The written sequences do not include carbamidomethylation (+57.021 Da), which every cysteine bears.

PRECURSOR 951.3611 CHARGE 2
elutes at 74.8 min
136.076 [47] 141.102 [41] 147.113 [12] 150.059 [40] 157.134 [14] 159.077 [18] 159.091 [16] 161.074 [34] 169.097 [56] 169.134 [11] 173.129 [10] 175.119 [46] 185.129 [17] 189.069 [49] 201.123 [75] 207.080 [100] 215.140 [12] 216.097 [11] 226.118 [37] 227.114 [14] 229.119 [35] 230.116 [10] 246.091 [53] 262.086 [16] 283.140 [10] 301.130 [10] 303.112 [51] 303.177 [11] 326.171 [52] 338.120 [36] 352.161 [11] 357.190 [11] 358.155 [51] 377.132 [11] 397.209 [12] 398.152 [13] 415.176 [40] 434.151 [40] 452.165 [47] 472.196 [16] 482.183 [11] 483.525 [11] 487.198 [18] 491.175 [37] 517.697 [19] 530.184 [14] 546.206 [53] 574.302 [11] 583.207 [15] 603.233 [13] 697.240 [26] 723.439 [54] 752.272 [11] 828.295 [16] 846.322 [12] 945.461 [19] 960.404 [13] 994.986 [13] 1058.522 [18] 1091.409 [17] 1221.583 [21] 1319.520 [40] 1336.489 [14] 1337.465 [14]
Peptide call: DLPAGGGMGGM[Oxidation]GGMGGMGGMGM [uncertain] or DLPAGGGM[Oxidation]GGMGGMGGMGGMGM [uncertain] or DLPAGGGMGGMGGM[Oxidation]GGMGGMGM [outside chance]
Same sequence; the site is what is uncertain.
Protein's organism: Myxococcus xanthus
Peaks accounted for for the first candidate:
136.076 [47][unassigned] 141.102 [41][unassigned] 147.113 [12][unassigned] 150.059 [40][y1] 157.134 [14][unassigned] 159.077 [18][unassigned] 159.091 [16][unassigned] 161.074 [34][unassigned] 169.097 [56][unassigned] 169.134 [11][unassigned] 173.129 [10][unassigned] 175.119 [46][unassigned] 185.129 [17][unassigned] 189.069 [49][y2-H2O] 201.123 [75][a2] 207.080 [100][y2] 215.140 [12][unassigned] 216.097 [11][unassigned] 226.118 [37][PAG internal] 227.114 [14][unassigned] 229.119 [35][b2] 230.116 [10][unassigned] 246.091 [53][GGM internal] 262.086 [16][GGM[Oxidation] internal] 283.140 [10][PAGG internal] 301.130 [10][unassigned] 303.112 [51][GGGM internal] 303.177 [11][unassigned] 326.171 [52][b3] 338.120 [36][y3] 352.161 [11][unassigned] 357.190 [11][unassigned] 358.155 [51][unassigned] 377.132 [11][y4-H2O] 397.209 [12][b4] 398.152 [13][unassigned] 415.176 [40][unassigned] 434.151 [40][unassigned] 452.165 [47][y5] 472.196 [16][unassigned] 482.183 [11][unassigned] 483.525 [11][unassigned] 487.198 [18][unassigned] 491.175 [37][unassigned] 517.697 [19][unassigned] 530.184 [14][unassigned] 546.206 [53][unassigned] 574.302 [11][unassigned] 583.207 [15][y6] 603.233 [13][unassigned] 697.240 [26][unassigned] 723.439 [54][unassigned] 752.272 [11][unassigned] 828.295 [16][y9] 846.322 [12][unassigned] 945.461 [19][unassigned] 960.404 [13][unassigned] 994.986 [13][unassigned] 1058.522 [18][unassigned] 1091.409 [17][unassigned] 1221.583 [21][unassigned] 1319.520 [40][b16] 1336.489 [14][unassigned] 1337.465 [14][unassigned]

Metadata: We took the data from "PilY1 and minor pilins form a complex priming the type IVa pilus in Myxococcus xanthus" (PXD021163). The sample comes from Myxococcus xanthus DK 1622. Conditions of this sample: strain: DK1622 derivative. The enzyme used for digestion was trypsin. Run on Q Exactive.